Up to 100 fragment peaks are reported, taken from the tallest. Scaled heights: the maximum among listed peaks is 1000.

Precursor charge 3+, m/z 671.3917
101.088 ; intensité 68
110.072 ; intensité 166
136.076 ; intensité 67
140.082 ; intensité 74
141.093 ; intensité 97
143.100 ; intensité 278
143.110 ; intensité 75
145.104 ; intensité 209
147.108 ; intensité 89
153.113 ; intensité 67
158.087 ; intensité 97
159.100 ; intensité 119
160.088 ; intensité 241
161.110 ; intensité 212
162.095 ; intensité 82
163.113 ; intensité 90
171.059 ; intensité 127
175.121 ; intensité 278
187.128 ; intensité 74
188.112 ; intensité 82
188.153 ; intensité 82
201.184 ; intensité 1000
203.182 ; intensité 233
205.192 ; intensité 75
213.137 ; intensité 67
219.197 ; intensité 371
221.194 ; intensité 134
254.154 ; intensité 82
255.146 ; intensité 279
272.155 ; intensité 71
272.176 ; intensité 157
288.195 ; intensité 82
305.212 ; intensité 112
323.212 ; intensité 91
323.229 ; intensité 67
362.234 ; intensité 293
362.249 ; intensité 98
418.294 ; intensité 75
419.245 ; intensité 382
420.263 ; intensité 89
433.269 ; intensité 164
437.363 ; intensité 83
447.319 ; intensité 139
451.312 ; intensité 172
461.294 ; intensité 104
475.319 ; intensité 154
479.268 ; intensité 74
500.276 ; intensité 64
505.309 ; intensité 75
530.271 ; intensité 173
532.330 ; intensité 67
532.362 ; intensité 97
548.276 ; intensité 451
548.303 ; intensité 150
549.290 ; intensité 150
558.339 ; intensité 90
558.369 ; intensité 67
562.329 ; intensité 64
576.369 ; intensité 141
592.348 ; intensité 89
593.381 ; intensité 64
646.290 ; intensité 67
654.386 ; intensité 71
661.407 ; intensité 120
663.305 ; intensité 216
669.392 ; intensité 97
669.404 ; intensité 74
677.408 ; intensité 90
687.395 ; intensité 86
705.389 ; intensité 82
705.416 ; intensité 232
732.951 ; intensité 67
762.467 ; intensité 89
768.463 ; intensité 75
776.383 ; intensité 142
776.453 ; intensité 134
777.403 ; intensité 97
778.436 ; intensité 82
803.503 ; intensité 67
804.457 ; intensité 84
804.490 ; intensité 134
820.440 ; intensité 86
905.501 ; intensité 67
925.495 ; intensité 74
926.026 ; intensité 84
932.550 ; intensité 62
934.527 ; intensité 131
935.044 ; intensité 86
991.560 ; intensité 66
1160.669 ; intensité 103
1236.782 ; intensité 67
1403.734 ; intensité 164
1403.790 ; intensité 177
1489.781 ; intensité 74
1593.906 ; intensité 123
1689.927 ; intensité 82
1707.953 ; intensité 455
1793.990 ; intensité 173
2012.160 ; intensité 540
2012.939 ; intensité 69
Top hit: (itraq8)-GLTEVK(itraq8)IDEFPR
Confidence in the match: near certain, 99%
Mods: an iTRAQ 8-plex tag on the N-terminus and an iTRAQ 8-plex tag on K6
Error: -1.5 ppm
Bond coverage: 11 of 11
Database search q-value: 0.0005
Measured neutral mass: 2011.153 Da
Order taken from the database: none
Marked peaks: [(175.121, "y1"), (255.146, "y2-NH3"), (272.176, "y2"), (305.212, "cleaved tag"), (362.234, "b1"), (419.245, "y3"), (447.319, "a2"), (475.319, "b2"), (530.271, "y4-H2O"), (548.276, "y4"), (576.369, "b3"), (646.290, "y5-NH3"), (654.386, "y8++"), (663.305, "y5"), (687.395, "b4-H2O"), (705.416, "b4"), (732.951, "b8++"), (762.467, "internal TEVK(itraq8)"), (776.383, "y6"), (804.490, "b5"), (1236.782, "b6"), (1593.906, "b9"), (2012.160, "p")]

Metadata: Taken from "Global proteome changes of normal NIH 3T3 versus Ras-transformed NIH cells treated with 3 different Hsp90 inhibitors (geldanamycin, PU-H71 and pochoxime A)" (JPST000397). Species of origin: Mus musculus. An isogenic pair of normal and Ras-transformed NIH-3T3 mouse fibroblasts was used to test how three chemically different Hsp90 inhibitors (geldanamycin, PU-H71, pochoxime A) change the proteome, and whether transformed cells are more sensitive. Cells were treated at IC25 doses or with DMSO for 24 h, and the eight conditions were multiplexed with iTRAQ 8-plex in three biological experiments, each fractionated before LC-MS/MS. Sample details: material: cultured fibroblast cells; time: 24 h treatment; medium: DMEM with 10% fetal bovine serum; mixed in run: normal NIH-3T3 and Ras-transformed NIH-3T3 cells treated with vehicle (DMSO), geldanamycin, PU-H71 or pochoxime A. The peptides result from digestion with trypsin. Data were collected on TripleTOF 5600.